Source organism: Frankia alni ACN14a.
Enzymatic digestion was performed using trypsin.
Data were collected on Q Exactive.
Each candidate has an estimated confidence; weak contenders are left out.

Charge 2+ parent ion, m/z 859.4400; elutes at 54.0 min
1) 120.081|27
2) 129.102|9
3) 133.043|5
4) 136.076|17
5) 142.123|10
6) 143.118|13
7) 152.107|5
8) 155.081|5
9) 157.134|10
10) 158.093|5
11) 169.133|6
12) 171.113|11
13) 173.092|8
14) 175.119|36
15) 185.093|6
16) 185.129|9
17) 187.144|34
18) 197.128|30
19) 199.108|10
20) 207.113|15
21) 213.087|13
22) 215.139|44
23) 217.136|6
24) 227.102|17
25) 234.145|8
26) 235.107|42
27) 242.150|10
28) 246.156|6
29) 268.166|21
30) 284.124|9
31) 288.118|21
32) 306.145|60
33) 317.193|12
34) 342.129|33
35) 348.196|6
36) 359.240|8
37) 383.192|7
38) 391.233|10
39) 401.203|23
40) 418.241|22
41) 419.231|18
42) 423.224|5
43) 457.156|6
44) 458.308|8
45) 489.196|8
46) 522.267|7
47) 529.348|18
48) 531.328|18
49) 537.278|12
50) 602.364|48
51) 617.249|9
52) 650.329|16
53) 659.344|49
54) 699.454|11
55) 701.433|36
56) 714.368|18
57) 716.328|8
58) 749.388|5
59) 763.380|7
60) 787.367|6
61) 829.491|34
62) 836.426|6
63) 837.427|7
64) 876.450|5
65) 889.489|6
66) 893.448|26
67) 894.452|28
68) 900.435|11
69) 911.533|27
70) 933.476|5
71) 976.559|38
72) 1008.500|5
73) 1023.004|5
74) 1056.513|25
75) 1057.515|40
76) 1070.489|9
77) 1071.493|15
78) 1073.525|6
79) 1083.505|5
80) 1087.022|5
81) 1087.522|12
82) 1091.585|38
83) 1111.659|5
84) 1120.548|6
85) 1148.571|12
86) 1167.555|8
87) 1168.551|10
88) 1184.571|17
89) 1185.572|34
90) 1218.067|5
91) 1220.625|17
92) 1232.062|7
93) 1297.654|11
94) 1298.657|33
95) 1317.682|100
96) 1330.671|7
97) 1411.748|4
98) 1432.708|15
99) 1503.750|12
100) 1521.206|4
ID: LTADPEDFQVALTAAR, probability 0.99
Formula: C75H120N20O26
Mass error: -1.6 ppm
Share of listed intensity explained: 53%
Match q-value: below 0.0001
Precursor neutral mass: 1716.865 Da
Order taken from the database: L1-T2
Identified fragments:
175.119  y1
246.156  y2
317.193  y3
418.241  y4
531.328  y5
602.364  y6
701.433  y7
829.491  y8
976.559  y9
1091.585  y10
1220.625  y11
1317.682  y12
659.344  y12^2+
1432.708  y13
1503.750  y14
215.139  b2
401.203  b4
158.093  y1-NH3
197.128  b2-H2O
268.166  b3-H2O
383.192  b4-H2O
187.144  a2
143.118  VA-CO internal
155.081  TA-H2O internal
157.134  AL-CO internal
171.113  VA internal
173.092  TA internal
185.093  DP-CO internal
185.129  AL internal
199.108  PE-CO internal
213.087  DP internal
227.102  PE internal
284.124  ADP internal
288.118  TAD internal
342.129  DPE internal
457.156  DPED internal
489.196  PEDF internal
716.328  PEDFQV internal
120.081  immonium F